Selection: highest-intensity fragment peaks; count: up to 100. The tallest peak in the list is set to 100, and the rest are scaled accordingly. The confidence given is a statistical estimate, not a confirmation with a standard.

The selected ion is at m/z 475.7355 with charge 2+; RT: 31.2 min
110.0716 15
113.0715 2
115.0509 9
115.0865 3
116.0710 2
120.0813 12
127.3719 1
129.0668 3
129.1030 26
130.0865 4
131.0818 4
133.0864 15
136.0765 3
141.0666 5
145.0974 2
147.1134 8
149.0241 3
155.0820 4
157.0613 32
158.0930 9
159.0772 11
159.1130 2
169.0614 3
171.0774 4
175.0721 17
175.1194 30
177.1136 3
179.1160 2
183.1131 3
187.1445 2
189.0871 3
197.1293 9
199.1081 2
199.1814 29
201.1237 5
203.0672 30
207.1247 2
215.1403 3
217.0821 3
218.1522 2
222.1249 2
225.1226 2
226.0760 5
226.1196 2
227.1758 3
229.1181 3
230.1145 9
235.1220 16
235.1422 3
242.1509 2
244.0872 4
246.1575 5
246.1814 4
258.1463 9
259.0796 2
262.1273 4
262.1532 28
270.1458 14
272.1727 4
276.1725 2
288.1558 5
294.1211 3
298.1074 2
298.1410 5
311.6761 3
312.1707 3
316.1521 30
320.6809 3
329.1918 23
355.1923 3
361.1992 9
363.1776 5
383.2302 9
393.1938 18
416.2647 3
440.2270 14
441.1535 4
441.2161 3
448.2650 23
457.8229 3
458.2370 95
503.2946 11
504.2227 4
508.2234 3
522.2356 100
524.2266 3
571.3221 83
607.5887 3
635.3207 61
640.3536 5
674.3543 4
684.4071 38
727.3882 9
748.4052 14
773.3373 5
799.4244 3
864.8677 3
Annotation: y1 at 175.12 | y2 at 246.16 | y3 at 393.19 | y4 at 522.24 | y5 at 635.32 | y6 at 748.41 | b2 at 203.07 | b3 at 316.15 | y1-NH3 at 158.09 | y3-CH4SO at 329.19 | y4-CH4SO at 458.24 | y4-H2O at 504.22 | y5-CH4SO at 571.32 | y6-CH4SO at 684.41 | b3-H2O at 298.14 | a2 at 175.07 | a3 at 288.16
Putative peptide: SDLLEM(+15.99)AR 99%
Formula: C38H67N11O15S; Precursor error: +2.7 ppm; Backbone bonds with an ion: 6 of 7; Protein: Nuclear factor related to kappa-B-binding protein (NFRKB, Q6P4R8); Position in protein: 155-162; Species: Homo sapiens; Order taken from the database: S1-D2

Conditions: The biological source of the sample is Homo sapiens. The peptides result from digestion with trypsin. How were the ions fragmented? By HCD.